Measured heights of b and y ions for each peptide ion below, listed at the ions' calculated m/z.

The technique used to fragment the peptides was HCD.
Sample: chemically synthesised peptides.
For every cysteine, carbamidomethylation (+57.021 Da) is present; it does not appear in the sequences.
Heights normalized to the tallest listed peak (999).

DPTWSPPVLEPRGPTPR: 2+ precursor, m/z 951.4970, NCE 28
175.119 = 3 y1
272.172 = 2 y2
314.135 = 7 b3
500.214 = 2 b4
527.294 = 7 y5
587.246 = 9 b5
658.378 = 46 y12++
701.894 = 13 y13++
780.448 = 53 y7
794.933 = 6 y14++
845.457 = 27 y15++
893.984 = 999 y16++
1122.547 = 12 b10
1315.748 = 13 y12
1402.780 = 3 y13

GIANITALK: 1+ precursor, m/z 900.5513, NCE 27
147.113 = 43 y1
171.113 = 49 b2
242.150 = 63 b3
260.197 = 75 y2
331.234 = 304 y3
356.193 = 310 b4
432.282 = 999 y4
469.277 = 336 b5
545.366 = 241 y5
570.325 = 264 b6
641.362 = 901 b7
659.409 = 291 y6
730.446 = 346 y7
754.446 = 741 b8

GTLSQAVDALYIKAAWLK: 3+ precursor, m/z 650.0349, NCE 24
147.113 = 35 y1
159.076 = 71 b2
260.197 = 13 y2
272.160 = 25 b3
359.193 = 86 b4
446.276 = 11 y3
487.251 = 32 b5
496.800 = 30 y8++
517.313 = 11 y4
553.342 = 17 y9++
558.288 = 36 b6
588.861 = 40 y10++
646.374 = 142 y11++
657.357 = 15 b7
695.908 = 297 y12++
716.445 = 21 y6
731.427 = 605 y13++
772.384 = 12 b8
795.456 = 396 y14++
829.529 = 17 y7
838.972 = 999 y15++
843.421 = 11 b9
895.514 = 253 y16++
901.496 = 14 b17++
992.593 = 38 y8
1105.677 = 12 y9
1176.714 = 15 y10
1291.741 = 21 y11

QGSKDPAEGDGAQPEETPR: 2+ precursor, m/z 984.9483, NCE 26
272.172 = 86 y2
373.219 = 73 y3
401.214 = 41 b4
502.262 = 46 y4
516.241 = 280 b5
727.331 = 25 y14++
728.357 = 299 y6
813.374 = 102 b8
848.892 = 32 y16++
856.416 = 44 y7
892.408 = 77 y17++
920.919 = 26 y18++
984.474 = 999 y9
1156.523 = 241 y11
1241.539 = 133 b13
1285.566 = 36 y12
1453.655 = 426 y14
1568.682 = 44 y15

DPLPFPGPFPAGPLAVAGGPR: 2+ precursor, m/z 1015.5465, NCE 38
175.119 = 40 y1
213.087 = 276 b2
272.172 = 36 y2
326.171 = 216 b3
329.193 = 20 y3
386.215 = 54 y4
423.224 = 155 b4
457.252 = 115 y5
531.806 = 283 y12++
556.320 = 74 y6
570.292 = 43 b5
605.341 = 48 y13++
627.357 = 62 y7
653.867 = 25 y14++
682.378 = 46 y15++
730.904 = 267 y16++
740.441 = 19 y8
804.438 = 55 y17++
837.494 = 168 y9
894.516 = 282 y10
965.553 = 151 y11
1062.605 = 999 y12
1209.674 = 91 y13
1306.727 = 181 y14
1363.748 = 188 y15
1460.801 = 559 y16
1607.869 = 59 y17
1704.922 = 105 y18

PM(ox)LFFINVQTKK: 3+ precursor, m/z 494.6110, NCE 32
147.113 = 179 y1
245.095 = 430 b2
275.208 = 169 y2
302.195 = 75 y5++
358.180 = 485 b3
359.216 = 66 y6++
376.255 = 285 y3
415.758 = 46 y7++
489.293 = 67 y8++
504.314 = 430 y4
505.248 = 785 b4
562.827 = 62 y9++
619.369 = 47 y10++
652.316 = 999 b5
692.886 = 25 y11++
717.425 = 838 y6
765.400 = 201 b6
830.509 = 143 y7
879.443 = 132 b7
977.578 = 99 y8
1124.646 = 32 y9